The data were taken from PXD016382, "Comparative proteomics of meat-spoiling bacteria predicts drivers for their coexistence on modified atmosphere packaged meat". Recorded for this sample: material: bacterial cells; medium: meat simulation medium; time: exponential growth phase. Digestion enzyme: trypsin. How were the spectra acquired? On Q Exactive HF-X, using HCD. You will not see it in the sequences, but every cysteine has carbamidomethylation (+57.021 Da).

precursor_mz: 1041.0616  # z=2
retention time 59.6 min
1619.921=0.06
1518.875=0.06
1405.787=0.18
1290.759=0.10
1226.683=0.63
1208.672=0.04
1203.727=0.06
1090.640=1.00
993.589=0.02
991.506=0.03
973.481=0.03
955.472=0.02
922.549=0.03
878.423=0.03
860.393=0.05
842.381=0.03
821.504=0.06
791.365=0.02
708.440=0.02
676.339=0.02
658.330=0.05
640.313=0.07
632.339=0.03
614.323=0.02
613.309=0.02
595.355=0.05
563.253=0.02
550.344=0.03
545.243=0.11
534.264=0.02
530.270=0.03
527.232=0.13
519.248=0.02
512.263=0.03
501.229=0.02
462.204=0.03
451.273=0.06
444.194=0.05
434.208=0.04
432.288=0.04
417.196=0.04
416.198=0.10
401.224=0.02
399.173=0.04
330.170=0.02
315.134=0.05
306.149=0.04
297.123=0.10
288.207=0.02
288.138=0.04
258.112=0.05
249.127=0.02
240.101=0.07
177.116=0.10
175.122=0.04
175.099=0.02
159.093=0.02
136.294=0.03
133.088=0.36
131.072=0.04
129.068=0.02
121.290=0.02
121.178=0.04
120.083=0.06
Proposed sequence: EQGFTIDSIPATGTIVYLR
Confidence in the match: 99%
Chemical formula: C94H149N23O30 | Precursor error: +11.8 ppm | Intensity explained: 55% | Backbone bonds with an ion: 15 of 18 | Source protein: Glutathione biosynthesis bifunctional protein GshAB (gshAB, A0AAW8R9R6) | Protein's organism: Carnobacterium divergens | Neutral mass: 2080.109 Da | Stretches of unproven order: E1-Q2, G13-I15
Explained peaks:
1619.921=0.06 <y15>
1518.875=0.06 <y14>
1405.787=0.18 <y13>
1290.759=0.10 <y12>
1226.683=0.63 <?>
1208.672=0.04 <?>
1203.727=0.06 <y11>
1090.640=1.00 <y10>
993.589=0.02 <y9>
991.506=0.03 <?>
973.481=0.03 <b9-H2O>
955.472=0.02 <?>
922.549=0.03 <y8>
878.423=0.03 <?>
860.393=0.05 <b8-H2O>
842.381=0.03 <?>
821.504=0.06 <y7>
791.365=0.02 <b7>
708.440=0.02 <?>
676.339=0.02 <b6>
658.330=0.05 <b6-H2O>
640.313=0.07 <?>
632.339=0.03 <?>
614.323=0.02 <?>
613.309=0.02 <?>
595.355=0.05 <?>
563.253=0.02 <b5>
550.344=0.03 <y4>
545.243=0.11 <b5-H2O>
534.264=0.02 <?>
530.270=0.03 <?>
527.232=0.13 <?>
519.248=0.02 <?>
512.263=0.03 <?>
501.229=0.02 <?>
462.204=0.03 <b4>
451.273=0.06 <y3>
444.194=0.05 <b4-H2O>
434.208=0.04 <a4>
432.288=0.04 <?>
417.196=0.04 <?>
416.198=0.10 <?>
401.224=0.02 <?>
399.173=0.04 <?>
330.170=0.02 <int(TID)>
315.134=0.05 <b3>
306.149=0.04 <int(GFT)>
297.123=0.10 <b3-H2O>
288.207=0.02 <y2>
288.138=0.04 <int(GFT-H2O)>
258.112=0.05 <b2>
249.127=0.02 <int(FT)>
240.101=0.07 <b2-H2O>
177.116=0.10 <?>
175.122=0.04 <y1>
175.099=0.02 <?>
159.093=0.02 <?>
136.294=0.03 <?>
133.088=0.36 <?>
131.072=0.04 <?>
129.068=0.02 <?>
121.290=0.02 <?>
121.178=0.04 <?>
120.083=0.06 <imm. F>